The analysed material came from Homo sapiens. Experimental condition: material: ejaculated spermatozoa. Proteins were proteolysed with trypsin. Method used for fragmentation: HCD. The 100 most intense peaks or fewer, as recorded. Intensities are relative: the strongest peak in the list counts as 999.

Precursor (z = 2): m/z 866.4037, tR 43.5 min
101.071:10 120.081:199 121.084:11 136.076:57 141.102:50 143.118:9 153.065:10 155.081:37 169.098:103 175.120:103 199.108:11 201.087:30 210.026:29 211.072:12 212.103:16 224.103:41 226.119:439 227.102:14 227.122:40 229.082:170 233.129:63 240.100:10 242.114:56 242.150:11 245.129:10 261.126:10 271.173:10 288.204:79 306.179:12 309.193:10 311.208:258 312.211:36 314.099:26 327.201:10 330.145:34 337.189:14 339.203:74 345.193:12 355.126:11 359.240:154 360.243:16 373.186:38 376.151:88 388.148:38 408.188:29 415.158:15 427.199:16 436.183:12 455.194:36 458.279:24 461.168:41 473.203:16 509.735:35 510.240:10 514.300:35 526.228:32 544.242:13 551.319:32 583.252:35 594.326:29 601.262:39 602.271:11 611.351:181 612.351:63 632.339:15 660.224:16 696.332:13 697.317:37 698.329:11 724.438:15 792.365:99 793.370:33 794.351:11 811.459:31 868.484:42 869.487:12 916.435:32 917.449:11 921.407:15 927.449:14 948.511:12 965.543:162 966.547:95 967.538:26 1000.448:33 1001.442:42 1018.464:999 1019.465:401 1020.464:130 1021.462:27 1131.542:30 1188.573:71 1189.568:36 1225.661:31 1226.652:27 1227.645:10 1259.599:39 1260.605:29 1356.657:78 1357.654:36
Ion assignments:
ion	m/z
y1 +R	175.12
y2 +L	288.20
y3 +A	359.24
y6 +GTD	632.34
y7 +C[+57.0215]	792.37
y8 +E	921.41
y9 +P	1018.46
y9^2	509.74
y10 +I	1131.54
y11 +G	1188.57
y12 +A	1259.60
y13 +P	1356.66
b2 +[+42.0106]-AD	229.08
b3 +F	376.15
b4 +P	473.20
b5 +A	544.24
b6 +G	601.26
y2-NH3	271.17
y9-H2O	1000.45
y9-NH3	1001.44
b2-H2O	211.07
b4-H2O	455.19
b5-H2O	526.23
b6-H2O	583.25
b7-H2O	696.33
a2	201.09
int PA-CO	141.10
int PA	169.10
int PE-CO	199.11
int PAG	226.12
int PE	227.10
int AGI	242.15
int FP	245.13
int PAGI	339.20
int FPAG	373.19
imm F	120.08
imm F iso1	121.08
int PAG iso1	227.12
y3 iso1	360.24
y9^2 iso1	510.24
y7 iso1	793.37
y9 iso1	1019.47
y9 iso2	1020.46
y9 iso3	1021.46
y11 iso1	1189.57
y12 iso1	1260.61
y13 iso1	1357.65
ID: [+42.0106]-ADFPAGIPEC[+57.0215]GTDALR, probability 99%
Chemical formula: C74H114N20O26S; Calculated mass: 1730.7934 Da; Share of listed intensity explained: 68%; Species: Homo sapiens
Probable co-eluting peptide: QTLQNEYSSTDTPYPGSLPPELR/3 at m/z 865.09, with y4 514.30, y5 611.35, y6 724.44, y8 868.48, y9 965.54, y11 1225.66